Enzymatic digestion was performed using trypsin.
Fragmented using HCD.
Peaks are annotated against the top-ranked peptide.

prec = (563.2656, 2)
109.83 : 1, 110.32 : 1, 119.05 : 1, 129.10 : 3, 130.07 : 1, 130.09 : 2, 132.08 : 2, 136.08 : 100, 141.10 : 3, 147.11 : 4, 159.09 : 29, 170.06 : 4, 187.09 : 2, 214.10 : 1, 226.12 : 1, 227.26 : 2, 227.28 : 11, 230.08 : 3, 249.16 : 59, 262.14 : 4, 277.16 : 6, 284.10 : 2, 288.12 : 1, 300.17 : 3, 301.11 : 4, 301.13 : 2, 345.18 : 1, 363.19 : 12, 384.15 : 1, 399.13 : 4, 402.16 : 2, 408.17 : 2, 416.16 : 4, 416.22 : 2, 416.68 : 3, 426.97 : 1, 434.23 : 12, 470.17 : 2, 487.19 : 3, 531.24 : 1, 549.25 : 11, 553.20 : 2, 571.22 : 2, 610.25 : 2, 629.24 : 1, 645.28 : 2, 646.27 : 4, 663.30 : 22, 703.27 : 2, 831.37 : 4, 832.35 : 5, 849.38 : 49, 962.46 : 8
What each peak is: y1 = 147.11, y2 = 262.14, y3 = 363.19, y4 = 434.23, y5 = 549.25, y6 = 663.30, y7 = 849.38, y8 = 962.46, b2 = 277.16, y1-18 = 129.10, y1-17 = 130.09, y3-18 = 345.18, y4-18 = 416.22, y5-18 = 531.24, y6-18 = 645.28, y6-17 = 646.27, y7-18 = 831.37, y7-17 = 832.35, y7-17^2 = 416.68, a2 = 249.16, internal ND = 230.08, internal DAT = 288.12, internal LW = 300.17, internal NDA = 301.11, internal WN = 301.13, internal NDAT = 402.16, internal WND = 416.16, internal WNDA = 487.19, Imm-Y = 136.08, Imm-W = 159.09
Assignment: YLWNDATDK
Chance of being right: 99%
Runners-up: -
PTMs: none | Elemental formula: C51H72N12O17 | Theoretical neutral mass: 1124.5138 Da | Precursor error: +2.5 ppm | Share of listed intensity explained: 88% | Bond coverage: 8 of 8 | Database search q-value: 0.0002 | Observed mass: 1124.517 Da | Peptide ends: one end was not made by the enzyme | Order taken from the database: none